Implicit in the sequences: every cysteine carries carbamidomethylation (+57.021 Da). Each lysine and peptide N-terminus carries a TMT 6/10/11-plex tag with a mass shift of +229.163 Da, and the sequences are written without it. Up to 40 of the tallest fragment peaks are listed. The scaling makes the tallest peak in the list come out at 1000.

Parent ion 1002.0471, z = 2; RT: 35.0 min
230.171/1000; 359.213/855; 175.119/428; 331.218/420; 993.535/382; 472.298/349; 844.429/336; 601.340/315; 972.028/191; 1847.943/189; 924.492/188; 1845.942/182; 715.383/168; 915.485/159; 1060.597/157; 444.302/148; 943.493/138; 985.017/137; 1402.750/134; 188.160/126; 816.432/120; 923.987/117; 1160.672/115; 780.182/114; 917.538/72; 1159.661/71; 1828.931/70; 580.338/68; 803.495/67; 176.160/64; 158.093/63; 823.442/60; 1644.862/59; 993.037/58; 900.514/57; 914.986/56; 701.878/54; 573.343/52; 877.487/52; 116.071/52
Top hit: ELENEVE(me)NE(me)QKR
Conf.: high, 90%
Also possible: none close
Mods: methylation on E7 and methylation on E9 | Chemical formula: C79[13C]8H145N21[15N]2O30 | Error: +3.0 ppm | Matched intensity: 75% | Bonds covered: 9 of 11 | Residues the ladder does not order: E9-K11
Ions assigned: 158.093 (y1-NH3), 175.119 (y1), 230.171 (whole tag), 331.218 (a1), 359.213 (b1), 444.302 (a2), 472.298 (b2), 573.343 (a3), 580.338 (y7²⁺), 601.340 (b3), 701.878 (y9²⁺), 715.383 (b4), 803.495 (y4), 816.432 (a5), 844.429 (b5), 900.514 (y5-NH3), 914.986 (b11²⁺), 917.538 (y5), 943.493 (b6), 993.037 (precursor-H2O²⁺), 993.535 (precursor-NH3²⁺), 1060.597 (y6), 1159.661 (y7), 1402.750 (y9)

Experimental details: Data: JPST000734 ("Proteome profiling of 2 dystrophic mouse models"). The specimen is from Mus musculus. Sample conditions: strain: C57BL/6 background; material: tibialis anterior muscle; health: mixed: healthy and Duchenne muscular dystrophy models; time: 16 weeks of age; multiplexed genotypes: wild type, mdx, mdx52 (3 mice each); fraction: IEF fraction 72. Digestion was done with trypsin. Spectra from Q Exactive, fragmentation method HCD.